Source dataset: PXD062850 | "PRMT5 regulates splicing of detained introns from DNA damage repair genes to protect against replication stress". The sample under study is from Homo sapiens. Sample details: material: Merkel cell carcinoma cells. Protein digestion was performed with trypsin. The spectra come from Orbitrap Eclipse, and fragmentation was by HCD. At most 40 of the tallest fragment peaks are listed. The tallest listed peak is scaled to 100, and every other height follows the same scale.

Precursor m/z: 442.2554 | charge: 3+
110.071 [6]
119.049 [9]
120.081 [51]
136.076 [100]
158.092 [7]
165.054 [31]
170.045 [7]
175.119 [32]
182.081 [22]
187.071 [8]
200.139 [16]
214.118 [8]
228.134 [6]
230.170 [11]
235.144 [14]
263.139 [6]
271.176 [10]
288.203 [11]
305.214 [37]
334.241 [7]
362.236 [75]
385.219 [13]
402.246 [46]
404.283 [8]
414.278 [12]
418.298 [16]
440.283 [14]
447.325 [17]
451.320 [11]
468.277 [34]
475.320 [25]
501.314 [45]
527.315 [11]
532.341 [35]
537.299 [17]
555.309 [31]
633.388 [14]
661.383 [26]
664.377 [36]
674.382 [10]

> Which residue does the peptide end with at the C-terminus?
Arginine, i.e. R.

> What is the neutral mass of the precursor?
First m/z − 1.00728, then × 3: 1323.744 Da.

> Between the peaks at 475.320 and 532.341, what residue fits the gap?
The peaks are 57.021 apart, matching glycine (G) with residue mass 57.021.

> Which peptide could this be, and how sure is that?
(+304.21)-GIGEYVNIR 99%

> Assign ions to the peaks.
- y1, 175.12
- y2, 288.20
- y3, 402.25
- y4, 501.31
- y5, 664.38
- b1, 362.24
- b2, 475.32
- b3, 532.34
- b4, 661.38
- y1-NH3, 158.09
- y2-NH3, 271.18
- y3-NH3, 385.22
- a1, 334.24
- a2, 447.33
- a4, 633.39
- int. GE, 187.07
- int. NI-CO, 200.14
- int. VN, 214.12
- int. NI, 228.13
- int. YV-CO, 235.14
- int. YV, 263.14
- immonium Y, 136.08
- cleaved tag, 305.21

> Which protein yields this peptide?
Pre-mRNA-splicing factor ATP-dependent RNA helicase PRP16 (DHX38, Q92620), residues 1086 to 1094.